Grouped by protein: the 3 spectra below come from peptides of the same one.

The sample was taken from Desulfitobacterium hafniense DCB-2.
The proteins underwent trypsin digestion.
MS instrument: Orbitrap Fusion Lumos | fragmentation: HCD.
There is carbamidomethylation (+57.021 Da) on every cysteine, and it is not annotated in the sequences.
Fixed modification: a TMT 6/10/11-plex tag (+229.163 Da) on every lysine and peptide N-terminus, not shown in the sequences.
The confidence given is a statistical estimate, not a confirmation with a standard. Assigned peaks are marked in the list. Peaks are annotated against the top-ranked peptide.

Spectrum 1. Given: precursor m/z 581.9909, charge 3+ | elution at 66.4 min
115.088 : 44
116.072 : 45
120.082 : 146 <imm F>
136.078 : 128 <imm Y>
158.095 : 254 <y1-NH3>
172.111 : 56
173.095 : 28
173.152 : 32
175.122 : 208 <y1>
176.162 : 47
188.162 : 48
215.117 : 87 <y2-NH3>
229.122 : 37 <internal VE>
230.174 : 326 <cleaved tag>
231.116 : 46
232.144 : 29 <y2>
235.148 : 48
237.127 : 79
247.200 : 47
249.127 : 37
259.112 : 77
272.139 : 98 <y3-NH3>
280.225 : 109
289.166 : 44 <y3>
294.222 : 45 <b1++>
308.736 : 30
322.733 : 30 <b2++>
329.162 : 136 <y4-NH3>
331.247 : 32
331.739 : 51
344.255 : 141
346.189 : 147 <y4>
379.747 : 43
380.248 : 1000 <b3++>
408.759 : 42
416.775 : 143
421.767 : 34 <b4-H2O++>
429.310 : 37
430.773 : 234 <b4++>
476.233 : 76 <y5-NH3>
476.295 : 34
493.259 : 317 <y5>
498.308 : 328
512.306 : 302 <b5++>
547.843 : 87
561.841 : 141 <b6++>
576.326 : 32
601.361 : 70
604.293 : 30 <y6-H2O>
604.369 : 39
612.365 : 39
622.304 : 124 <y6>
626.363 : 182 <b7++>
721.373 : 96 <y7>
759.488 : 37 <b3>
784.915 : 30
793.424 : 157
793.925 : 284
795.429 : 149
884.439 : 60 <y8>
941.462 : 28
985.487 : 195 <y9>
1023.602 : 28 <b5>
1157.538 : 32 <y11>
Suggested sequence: KGDTYVEFGGGR (prob. 0.99)

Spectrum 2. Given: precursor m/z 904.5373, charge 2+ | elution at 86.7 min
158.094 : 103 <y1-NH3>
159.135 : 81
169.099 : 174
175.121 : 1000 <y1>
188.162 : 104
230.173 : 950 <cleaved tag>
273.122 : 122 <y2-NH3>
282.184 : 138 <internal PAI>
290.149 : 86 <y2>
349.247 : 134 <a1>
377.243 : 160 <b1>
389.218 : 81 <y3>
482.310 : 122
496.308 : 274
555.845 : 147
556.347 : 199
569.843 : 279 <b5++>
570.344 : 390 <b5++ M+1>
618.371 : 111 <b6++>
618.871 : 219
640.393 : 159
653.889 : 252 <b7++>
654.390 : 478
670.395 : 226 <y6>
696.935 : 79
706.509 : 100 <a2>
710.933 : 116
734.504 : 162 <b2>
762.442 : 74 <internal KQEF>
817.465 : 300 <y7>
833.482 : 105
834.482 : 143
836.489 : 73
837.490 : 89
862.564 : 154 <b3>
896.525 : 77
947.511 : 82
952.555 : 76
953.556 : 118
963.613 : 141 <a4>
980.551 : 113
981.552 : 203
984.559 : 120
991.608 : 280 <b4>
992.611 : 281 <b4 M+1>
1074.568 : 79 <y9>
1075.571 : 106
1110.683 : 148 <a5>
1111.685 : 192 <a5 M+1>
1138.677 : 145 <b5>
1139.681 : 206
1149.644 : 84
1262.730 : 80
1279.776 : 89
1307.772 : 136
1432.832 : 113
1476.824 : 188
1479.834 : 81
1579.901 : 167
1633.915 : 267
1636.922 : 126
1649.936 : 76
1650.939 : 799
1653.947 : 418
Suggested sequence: FKQEFPAIVDR (prob. 0.99)

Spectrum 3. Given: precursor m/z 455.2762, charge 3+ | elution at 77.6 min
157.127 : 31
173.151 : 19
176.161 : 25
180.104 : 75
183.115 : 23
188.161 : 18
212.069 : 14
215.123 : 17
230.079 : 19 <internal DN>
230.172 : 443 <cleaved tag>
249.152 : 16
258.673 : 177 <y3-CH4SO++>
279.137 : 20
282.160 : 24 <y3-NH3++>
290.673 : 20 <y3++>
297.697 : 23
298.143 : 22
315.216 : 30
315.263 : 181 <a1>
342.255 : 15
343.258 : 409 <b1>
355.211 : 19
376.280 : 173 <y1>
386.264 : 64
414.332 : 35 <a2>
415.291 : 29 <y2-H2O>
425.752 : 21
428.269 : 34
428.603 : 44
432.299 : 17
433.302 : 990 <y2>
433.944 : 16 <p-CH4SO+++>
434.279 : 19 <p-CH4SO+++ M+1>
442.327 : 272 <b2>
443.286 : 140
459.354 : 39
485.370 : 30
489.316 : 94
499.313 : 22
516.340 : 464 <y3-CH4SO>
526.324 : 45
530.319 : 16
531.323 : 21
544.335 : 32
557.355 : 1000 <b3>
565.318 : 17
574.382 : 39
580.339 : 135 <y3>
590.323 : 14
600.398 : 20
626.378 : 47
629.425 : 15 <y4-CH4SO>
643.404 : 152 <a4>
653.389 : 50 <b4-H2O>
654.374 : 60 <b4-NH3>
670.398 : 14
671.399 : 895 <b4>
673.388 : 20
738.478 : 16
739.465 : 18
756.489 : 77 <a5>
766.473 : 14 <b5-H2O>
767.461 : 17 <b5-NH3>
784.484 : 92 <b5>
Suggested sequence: IVDNLM[+15.9949]GK (prob. 0.99)

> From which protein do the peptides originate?
CO-methylating acetyl-CoA synthase (Dhaf_2797, B8FXA2).

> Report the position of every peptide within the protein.
IVDNLMGK (169-176), KGDTYVEFGGGR (332-343), FKQEFPAIVDR (449-459).

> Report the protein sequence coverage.
4% (31 of 726 residues).